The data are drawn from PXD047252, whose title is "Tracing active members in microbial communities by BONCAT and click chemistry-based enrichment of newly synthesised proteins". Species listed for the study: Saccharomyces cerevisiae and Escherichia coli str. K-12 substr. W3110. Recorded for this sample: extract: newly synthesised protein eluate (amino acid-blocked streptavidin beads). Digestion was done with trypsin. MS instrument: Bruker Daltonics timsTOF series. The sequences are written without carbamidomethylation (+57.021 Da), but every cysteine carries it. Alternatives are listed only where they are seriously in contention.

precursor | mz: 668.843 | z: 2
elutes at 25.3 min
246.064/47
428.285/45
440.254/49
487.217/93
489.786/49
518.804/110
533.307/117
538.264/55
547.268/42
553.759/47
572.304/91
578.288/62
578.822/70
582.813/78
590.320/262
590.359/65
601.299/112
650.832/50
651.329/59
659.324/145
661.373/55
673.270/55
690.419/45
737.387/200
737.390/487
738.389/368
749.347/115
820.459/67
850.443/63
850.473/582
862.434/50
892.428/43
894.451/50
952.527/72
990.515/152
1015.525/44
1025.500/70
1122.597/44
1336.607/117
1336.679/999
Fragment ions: 533.307 [y5] | 590.320 [y6 +G] | 737.390 [y7 +F] | 850.473 [y8 +L] | 489.786 [y9²⁺ +K] | 582.813 [y11²⁺ +EG] | 487.217 [b5] | 572.304 [y6-H2O] | 1336.679 [prec] | 738.389 [y7 M+1]
Top candidate: GDEGKLFGSIGTR
Est. probability: 0.99
Modified residues: none
Formula: C57H93N17O20
Theoretical neutral mass: 1335.6783 Da
Explained intensity: 59%
Bonds covered: 6 of 12
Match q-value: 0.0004
Protein match: Large ribosomal subunit protein bL9 (rplI, P0A7R3)
Organism: Escherichia coli
Observed mass: 1335.671 Da
Residues whose order the peaks leave open: G1-D2, E3-G4, S9-R13